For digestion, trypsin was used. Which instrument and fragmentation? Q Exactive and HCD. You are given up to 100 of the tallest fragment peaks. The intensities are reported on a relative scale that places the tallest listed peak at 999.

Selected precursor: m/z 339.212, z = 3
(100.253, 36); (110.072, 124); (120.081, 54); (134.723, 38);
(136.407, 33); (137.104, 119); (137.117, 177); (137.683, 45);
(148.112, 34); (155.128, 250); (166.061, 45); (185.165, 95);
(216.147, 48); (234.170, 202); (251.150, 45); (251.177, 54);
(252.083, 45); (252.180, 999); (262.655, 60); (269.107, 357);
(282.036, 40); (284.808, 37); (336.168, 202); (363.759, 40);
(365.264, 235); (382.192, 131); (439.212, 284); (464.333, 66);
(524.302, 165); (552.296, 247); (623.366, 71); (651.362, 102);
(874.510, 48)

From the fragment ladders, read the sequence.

For the precursor at m/z 339.212 in charge state 3+, the neutral mass is 1014.614 Da.

y series, read from the C-terminus, beginning at water plus a proton (19.018):
y1 155.128: +136.110 = K(+8.01)
y2 252.180: +97.052 = P
y3 365.264: +113.084 = L/I
y4 464.333: +99.069 = V
Last y ion to MH+: 551.29 = an unread stretch

The b series is read from the N-terminus and starts from a proton (1.007):
b2 269.107: +268.100 = a gap that fits H + M (order open)
b3 382.192: +113.085 = L/I
b4 439.212: +57.020 = G
b5 552.296: +113.084 = L/I
b6 651.362: +99.066 = V
Between the last b ion and the whole peptide (MH+ - H2O): 346.25 = an unread stretch

These steps get as far as <gap 268.100>LGLVLPK[+8.0142], leaving the gaps open. L is written for L/I.

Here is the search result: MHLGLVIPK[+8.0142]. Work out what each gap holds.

268.100: MH, 268.099 by calculation
Whole peptide: calculated 1014.614 Da, measured 1014.614.

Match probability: 99%
Peak assignments: 155.128 (y1+) | 252.180 (y2+) | 365.264 (y3+) | 464.333 (y4+) | 269.107 (b2+) | 382.192 (b3+) | 439.212 (b4+) | 552.296 (b5+) | 651.362 (b6+) | 137.117 (y1-H2O+) | 234.170 (y2-H2O+) | 524.302 (a5+) | 623.366 (a6+) | 251.150 (internal-HL) | 110.072 (immonium H)